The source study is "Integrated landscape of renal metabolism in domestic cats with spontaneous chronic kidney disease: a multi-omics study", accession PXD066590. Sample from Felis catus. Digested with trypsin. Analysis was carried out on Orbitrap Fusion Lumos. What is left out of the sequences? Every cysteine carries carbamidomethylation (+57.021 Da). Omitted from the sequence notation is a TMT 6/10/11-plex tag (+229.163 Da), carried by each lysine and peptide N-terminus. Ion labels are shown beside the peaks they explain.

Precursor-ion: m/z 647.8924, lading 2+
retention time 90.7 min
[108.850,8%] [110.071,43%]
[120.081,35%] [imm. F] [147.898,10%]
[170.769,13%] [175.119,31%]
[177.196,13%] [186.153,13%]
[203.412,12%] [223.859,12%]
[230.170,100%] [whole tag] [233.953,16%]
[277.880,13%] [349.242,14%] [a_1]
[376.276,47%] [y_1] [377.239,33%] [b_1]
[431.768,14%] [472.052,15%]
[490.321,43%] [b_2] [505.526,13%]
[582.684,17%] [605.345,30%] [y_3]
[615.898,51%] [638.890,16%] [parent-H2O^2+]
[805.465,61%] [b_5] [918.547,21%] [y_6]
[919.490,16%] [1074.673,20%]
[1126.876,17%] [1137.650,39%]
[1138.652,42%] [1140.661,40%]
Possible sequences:
1) FISIDNK, 95%
Modified residues: only the fixed ones; Molecular formula: C54[13C]8H101N11[15N]2O16; Precursor error: +0.3 ppm; Intensity explained: 46%; Source protein: Renalase, FAD dependent amine oxidase (RNLS, A0ABI7WAI1); Residues: 225-231; Species: Felis catus; Measured neutral mass: 1293.770 Da